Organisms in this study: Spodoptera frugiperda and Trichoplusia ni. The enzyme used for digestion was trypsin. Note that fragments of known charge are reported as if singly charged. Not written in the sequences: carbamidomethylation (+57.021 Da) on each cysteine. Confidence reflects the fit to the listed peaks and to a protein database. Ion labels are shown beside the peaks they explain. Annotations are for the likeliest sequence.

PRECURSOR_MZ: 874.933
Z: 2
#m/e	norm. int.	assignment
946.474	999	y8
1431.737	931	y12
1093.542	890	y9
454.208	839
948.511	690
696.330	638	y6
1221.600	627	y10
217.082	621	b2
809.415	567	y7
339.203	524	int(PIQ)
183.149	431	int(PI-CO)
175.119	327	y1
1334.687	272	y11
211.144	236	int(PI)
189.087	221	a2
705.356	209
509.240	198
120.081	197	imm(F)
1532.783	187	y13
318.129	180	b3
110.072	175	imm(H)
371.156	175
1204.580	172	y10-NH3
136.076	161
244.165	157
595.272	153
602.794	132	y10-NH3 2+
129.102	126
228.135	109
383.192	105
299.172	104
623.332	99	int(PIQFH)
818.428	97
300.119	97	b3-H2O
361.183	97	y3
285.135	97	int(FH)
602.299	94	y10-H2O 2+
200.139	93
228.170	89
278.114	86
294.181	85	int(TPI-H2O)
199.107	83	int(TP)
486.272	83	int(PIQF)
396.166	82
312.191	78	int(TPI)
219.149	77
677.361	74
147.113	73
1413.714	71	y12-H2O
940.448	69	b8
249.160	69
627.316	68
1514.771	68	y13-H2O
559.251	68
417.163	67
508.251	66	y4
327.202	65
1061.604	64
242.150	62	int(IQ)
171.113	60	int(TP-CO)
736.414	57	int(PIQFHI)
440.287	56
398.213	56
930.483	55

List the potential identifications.
SETPIQFHITSFGER, very strong, 99%

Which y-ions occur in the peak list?
y1, y3, y4, y6, y7, y8, y9, y10, y11, y12 and y13.